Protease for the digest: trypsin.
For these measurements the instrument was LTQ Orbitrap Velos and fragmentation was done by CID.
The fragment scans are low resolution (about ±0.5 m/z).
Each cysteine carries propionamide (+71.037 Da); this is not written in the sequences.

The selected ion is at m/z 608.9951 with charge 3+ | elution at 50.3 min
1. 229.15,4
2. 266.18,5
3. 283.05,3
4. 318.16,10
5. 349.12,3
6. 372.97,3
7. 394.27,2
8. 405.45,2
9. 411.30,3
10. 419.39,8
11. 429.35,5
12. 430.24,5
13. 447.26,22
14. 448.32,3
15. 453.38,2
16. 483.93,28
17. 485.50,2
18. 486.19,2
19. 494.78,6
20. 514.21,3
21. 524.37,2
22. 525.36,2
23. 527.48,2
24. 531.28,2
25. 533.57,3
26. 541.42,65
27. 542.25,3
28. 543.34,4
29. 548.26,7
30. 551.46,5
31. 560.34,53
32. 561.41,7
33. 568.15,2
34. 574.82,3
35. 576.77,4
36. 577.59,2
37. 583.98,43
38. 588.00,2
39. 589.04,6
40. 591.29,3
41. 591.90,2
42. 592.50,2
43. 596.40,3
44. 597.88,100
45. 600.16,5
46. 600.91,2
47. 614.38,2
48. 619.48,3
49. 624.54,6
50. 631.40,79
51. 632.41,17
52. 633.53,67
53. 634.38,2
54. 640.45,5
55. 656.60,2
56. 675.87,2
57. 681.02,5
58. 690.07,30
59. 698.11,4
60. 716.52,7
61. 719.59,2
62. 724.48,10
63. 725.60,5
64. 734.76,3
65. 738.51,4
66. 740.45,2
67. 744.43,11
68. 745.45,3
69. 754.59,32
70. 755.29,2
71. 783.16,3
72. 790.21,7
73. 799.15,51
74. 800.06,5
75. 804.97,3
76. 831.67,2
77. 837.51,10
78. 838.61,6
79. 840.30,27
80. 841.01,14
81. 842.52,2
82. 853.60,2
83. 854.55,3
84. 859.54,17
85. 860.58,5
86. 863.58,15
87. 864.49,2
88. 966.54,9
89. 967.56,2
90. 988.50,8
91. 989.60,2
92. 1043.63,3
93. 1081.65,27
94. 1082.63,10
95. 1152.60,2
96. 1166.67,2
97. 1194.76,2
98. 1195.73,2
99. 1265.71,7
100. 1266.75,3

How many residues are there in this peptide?
Residues: 16.

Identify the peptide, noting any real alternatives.
VEERPIIEDIAIEGNK (99%)

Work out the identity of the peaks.
229.15: b2
318.16: y3
447.26: y4
448.32: y4 isotope
483.93: b8++
494.78: y9++
514.21: b4
541.42: b9++
551.46: y10++
560.34: y5
561.41: y5 isotope
597.88: b10++
631.40: y6
632.41: y6 isotope
633.53: b11++
690.07: b12++
724.48: b6
725.60: b6 isotope
744.43: y7
754.59: b13++
799.15: y14++
837.51: b7
838.61: b7 isotope
840.30: b15++
859.54: y8
860.58: y8 isotope
863.58: y15++
966.54: b8
967.56: b8 isotope
988.50: y9
989.60: y9 isotope
1081.65: b9
1082.63: b9 isotope
1194.76: b10
1195.73: b10 isotope
1265.71: b11
1266.75: b11 isotope

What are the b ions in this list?
b2, b4, b6, b7, b8, b9, b10, b11, b12, b13 and b15.